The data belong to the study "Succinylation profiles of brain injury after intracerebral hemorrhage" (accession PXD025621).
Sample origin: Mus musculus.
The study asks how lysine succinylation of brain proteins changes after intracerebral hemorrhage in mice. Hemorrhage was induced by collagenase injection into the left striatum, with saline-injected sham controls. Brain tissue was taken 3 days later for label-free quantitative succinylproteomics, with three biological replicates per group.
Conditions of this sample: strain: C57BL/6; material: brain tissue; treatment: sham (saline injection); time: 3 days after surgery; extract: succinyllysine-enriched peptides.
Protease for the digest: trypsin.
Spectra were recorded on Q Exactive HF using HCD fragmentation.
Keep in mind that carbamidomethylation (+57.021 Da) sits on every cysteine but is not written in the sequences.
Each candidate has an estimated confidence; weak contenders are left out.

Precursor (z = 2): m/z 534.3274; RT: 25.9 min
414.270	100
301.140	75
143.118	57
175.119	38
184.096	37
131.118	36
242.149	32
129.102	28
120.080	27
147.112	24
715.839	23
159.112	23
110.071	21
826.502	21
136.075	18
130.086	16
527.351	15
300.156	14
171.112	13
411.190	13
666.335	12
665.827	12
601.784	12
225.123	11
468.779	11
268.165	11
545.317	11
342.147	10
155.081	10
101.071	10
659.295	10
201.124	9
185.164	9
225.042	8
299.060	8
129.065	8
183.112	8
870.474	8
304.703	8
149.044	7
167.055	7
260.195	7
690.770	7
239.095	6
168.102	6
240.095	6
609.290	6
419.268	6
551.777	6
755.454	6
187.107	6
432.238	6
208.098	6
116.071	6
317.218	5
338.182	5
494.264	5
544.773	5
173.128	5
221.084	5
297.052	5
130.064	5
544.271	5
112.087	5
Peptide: IQAK(succ)IPGLK (almost certain)
PTMs: succinylation on K4
Formula: C49H86N12O14
Intensity explained: 30%
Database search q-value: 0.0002
Species: Mus musculus
Residues whose order the peaks leave open: I1-Q2
Fragment ions:
y4: 414.27
b2: 242.15
y1-H2O: 129.10
y1: 147.11
y7: 826.50
y1-NH3: 130.09
y5: 527.35
b2-NH3: 225.12
int. IPG: 268.17
immonium Q: 101.07
y2: 260.20
y6: 755.45
y3: 317.22